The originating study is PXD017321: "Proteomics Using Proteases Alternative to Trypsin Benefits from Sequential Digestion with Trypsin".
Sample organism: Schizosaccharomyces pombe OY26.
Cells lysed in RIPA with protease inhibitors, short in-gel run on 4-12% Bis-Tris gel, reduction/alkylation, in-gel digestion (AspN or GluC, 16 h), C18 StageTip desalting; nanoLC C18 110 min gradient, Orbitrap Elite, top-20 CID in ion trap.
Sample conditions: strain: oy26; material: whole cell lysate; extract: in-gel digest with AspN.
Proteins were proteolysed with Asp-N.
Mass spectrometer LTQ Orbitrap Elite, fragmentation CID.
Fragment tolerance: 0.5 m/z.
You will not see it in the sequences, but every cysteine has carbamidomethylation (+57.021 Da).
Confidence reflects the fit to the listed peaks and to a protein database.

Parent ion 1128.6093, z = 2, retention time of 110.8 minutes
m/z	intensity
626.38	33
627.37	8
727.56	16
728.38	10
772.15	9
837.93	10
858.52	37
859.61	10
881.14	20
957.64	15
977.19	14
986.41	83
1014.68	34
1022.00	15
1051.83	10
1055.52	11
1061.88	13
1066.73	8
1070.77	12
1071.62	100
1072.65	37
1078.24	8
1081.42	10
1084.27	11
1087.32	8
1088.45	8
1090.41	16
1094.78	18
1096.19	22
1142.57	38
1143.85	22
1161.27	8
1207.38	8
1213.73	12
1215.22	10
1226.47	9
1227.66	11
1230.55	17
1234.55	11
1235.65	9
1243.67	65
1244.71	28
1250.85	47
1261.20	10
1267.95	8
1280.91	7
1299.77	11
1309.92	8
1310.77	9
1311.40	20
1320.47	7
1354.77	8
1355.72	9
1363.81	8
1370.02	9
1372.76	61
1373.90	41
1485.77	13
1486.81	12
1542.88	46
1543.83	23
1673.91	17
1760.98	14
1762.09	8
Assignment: DVAPLSMGIETAGGVMTPLIKR
Probability: 0.99
Matched intensity: 64%
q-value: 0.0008
Organism: Schizosaccharomyces pombe
Observed mass: 2255.204 Da
Specificity: one end was not made by the enzyme
Matched peaks: y5 626.38, y5 13C 627.37, y6 727.56, y6 13C 728.38, y15(2+) 772.15, y7 858.52, y7 13C 859.61, y17(2+) 881.14, y8 957.64, y19(2+) 986.41, y9 1014.68, y10 1071.62, y10 13C 1072.65, y11 1142.57, y12 1243.67, y12 13C 1244.71, b14 1299.77, y13-18 1354.77, y13-17 1355.72, y13 1372.76, y13 13C 1373.90, y14 1485.77, y14 13C 1486.81, y15 1542.88, y15 13C 1543.83, y16 1673.91, y17 1760.98, y17 13C 1762.09